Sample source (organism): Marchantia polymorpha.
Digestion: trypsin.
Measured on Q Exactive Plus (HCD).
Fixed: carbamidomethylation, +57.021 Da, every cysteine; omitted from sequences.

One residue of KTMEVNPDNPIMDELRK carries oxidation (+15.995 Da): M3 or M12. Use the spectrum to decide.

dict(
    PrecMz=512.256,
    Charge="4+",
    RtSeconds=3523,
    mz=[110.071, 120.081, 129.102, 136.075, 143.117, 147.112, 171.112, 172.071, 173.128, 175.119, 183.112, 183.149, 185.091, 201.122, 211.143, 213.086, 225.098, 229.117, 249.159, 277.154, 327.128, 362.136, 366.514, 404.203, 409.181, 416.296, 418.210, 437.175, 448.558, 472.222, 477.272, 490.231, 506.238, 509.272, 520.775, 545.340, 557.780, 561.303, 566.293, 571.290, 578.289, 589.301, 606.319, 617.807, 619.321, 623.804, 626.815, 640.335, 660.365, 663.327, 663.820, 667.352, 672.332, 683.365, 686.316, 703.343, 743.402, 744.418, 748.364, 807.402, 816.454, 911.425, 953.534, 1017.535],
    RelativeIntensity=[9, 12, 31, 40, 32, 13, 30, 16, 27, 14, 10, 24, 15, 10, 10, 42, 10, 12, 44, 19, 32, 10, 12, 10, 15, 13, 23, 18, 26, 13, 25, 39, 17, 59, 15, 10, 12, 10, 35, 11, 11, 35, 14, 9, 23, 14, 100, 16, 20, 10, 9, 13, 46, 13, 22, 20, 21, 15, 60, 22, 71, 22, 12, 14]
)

KTMEVNPDNPIM(ox)DELRK, with M12 as the site. With the modification on M12 there is a fit to b4 at 490.231, y8(2+) at 509.272 and y11(2+) at 672.332; with it on M3 there is not.

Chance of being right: 99%
Peaks accounted for: y1-H2O = 129.10 | y1 = 147.11 | int NPD = 327.13 | int TME = 362.14 | y6(2+) = 404.20 | y3 = 416.30 | y11(3+) = 448.56 | b4-H2O = 472.22 | y8-CH4SO(2+) = 477.27 | b4 = 490.23 | y8(2+) = 509.27 | y4 = 545.34 | y9-NH3(2+) = 557.78 | a5 = 561.30 | y9(2+) = 566.29 | b5-H2O = 571.29 | b5 = 589.30 | y10(2+) = 623.80 | y11-CH4SO(2+) = 640.34 | y5 = 660.37 | y11-H2O(2+) = 663.33 | y11-NH3(2+) = 663.82 | y11(2+) = 672.33 | b6-NH3 = 686.32 | b6 = 703.34 | y6-CH4SO = 743.40 | y6 = 807.40 | y8-CH4SO = 953.53 | y8 = 1017.54